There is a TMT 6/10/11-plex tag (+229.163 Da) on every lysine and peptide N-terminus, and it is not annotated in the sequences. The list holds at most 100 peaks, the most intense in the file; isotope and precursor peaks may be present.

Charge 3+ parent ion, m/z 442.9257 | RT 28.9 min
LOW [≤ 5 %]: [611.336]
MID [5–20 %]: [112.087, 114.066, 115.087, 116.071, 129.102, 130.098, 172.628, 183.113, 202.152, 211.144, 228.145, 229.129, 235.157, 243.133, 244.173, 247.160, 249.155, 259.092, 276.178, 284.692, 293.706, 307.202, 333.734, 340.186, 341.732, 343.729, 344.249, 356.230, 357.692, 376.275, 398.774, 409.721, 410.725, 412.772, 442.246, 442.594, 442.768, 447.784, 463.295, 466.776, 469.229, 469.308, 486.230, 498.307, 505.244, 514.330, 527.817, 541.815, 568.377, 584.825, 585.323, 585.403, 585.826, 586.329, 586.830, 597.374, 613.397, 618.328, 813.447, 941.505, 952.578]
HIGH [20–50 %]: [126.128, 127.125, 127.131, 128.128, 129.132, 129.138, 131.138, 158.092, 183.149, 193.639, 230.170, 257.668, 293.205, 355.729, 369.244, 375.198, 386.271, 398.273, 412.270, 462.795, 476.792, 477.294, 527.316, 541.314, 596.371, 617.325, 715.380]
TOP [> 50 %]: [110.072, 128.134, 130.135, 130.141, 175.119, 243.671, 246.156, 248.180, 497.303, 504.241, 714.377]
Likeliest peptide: RQVPIEEAR
Confidence: almost certain
Formula: C54[13C]4H100N17[15N]O17
Calculated mass: 1325.7618 Da
Stretches of unproven order: none
Assigned peaks: 175.119: y1, 246.156: y2, 375.198: y3, 504.241: y4, 617.325: y5, 714.377: y6, 357.692: y6 2+, 813.447: y7, 941.505: y8, 386.271: b1, 193.639: b1 2+, 514.330: b2, 257.668: b2 2+, 613.397: b3, 307.202: b3 2+, 355.729: b4 2+, 412.270: b5 2+, 952.578: b6, 476.792: b6 2+, 541.314: b7 2+, 158.092: y1-NH3, 228.145: y2-H2O, 229.129: y2-NH3, 486.230: y4-H2O, 497.303: b2-NH3, 249.155: b2-NH3 2+, 596.371: b3-NH3, 585.403: a3, 183.149: internal PI-CO, 211.144: internal PI, 243.133: internal IE, 259.092: internal EE, 340.186: internal PIE, 469.229: internal PIEE, 112.087: imm R-NH3, 230.170: tag ion, 126.128: reporter, 127.125: reporter, 127.131: reporter, 128.128: reporter, 128.134: reporter, 129.132: reporter, 129.138: reporter, 130.135: reporter, 130.141: reporter, 131.138: reporter, 247.160: y2 isotope, 356.230: b4 2+ isotope, 412.772: b5 2+ isotope, 477.294: b6 2+ isotope, 498.307: b2-NH3 isotope, 505.244: y4 isotope, 541.815: b7 2+ isotope, 597.374: b3-NH3 isotope, 618.328: y5 isotope, 715.380: y6 isotope

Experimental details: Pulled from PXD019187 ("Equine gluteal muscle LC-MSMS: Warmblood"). Sample from Equus caballus. Snap-frozen gluteal muscle in RIPA buffer; FASP trypsin digest; C18 desalting; TMT10 labelling, pooled; OFFGEL fractionation into 12 fractions; EASY-nLC 1200 C18 nano-LC; Q Exactive HF-X, top 20 HCD. Conditions of this sample: strain: Warmblood; material: gluteus medius muscle; mixed groups: myofibrillar myopathy and control horses in one TMT10 set; extract: RIPA buffer protein extract, tryptic peptides. Proteolysis was carried out with trypsin.